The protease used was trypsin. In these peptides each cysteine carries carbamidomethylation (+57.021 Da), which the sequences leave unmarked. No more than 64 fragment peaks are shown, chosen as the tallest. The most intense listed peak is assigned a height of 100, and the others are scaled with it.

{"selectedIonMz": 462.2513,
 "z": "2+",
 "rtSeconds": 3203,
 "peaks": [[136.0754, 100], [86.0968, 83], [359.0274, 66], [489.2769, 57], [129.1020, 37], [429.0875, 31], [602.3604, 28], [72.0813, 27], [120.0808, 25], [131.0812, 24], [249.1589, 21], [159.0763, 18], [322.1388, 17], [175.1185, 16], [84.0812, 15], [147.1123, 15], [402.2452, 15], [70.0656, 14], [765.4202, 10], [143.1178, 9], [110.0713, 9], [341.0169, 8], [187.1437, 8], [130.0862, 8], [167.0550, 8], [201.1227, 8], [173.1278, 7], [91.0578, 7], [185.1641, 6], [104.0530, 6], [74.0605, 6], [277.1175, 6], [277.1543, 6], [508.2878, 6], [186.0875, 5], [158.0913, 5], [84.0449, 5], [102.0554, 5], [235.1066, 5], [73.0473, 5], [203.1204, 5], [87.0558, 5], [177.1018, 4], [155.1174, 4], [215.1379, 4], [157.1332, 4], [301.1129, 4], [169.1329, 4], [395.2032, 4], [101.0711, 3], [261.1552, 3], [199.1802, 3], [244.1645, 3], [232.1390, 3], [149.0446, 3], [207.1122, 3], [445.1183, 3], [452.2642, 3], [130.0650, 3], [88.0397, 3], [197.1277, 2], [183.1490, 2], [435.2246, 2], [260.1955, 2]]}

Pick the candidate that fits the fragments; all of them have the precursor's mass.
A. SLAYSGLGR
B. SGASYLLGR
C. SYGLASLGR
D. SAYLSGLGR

D
b and y ions matched in the spectrum: 6 for A, 2 for B, 2 for C and 9 for D.

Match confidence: 0.99
Marked peaks:
175.1185	y1
232.1390	y2
402.2452	y4
489.2769	y5
602.3604	y6
765.4202	y7
159.0763	b2
322.1388	b3
435.2246	b4
158.0913	y1-NH3
131.0812	a2
173.1278	int LS-CO
201.1227	int LS
207.1122	int AY-CO
235.1066	int AY
249.1589	int YL-CO
277.1543	int YL
86.0968	L/I immonium
136.0754	Y immonium